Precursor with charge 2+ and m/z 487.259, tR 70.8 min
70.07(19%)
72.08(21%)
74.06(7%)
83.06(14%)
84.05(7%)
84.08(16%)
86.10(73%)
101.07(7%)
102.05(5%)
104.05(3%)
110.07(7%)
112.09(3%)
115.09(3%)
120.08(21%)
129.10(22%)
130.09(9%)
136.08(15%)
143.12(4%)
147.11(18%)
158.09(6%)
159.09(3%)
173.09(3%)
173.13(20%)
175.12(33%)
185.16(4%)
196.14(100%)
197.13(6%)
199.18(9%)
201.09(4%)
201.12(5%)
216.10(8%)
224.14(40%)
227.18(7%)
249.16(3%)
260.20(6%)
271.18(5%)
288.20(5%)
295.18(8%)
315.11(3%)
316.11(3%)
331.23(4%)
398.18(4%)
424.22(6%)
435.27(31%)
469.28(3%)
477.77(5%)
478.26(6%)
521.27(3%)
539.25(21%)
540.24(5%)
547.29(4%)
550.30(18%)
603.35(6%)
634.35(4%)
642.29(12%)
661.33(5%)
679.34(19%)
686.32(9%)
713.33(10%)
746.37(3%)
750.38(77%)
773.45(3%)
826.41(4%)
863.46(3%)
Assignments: none made
Possible peptides: no reliable match
Precursor neutral mass: 972.503 Da

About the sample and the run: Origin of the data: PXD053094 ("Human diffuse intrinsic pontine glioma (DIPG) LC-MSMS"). Taxonomy: Homo sapiens. The sample: material: anti-Flag immunoprecipitate from whole-cell lysate; extract: Flag affinity pull-down, SDS-PAGE gel bands. The digesting enzyme was trypsin. Peptides were fragmented with HCD and the spectra were recorded on Q Exactive HF.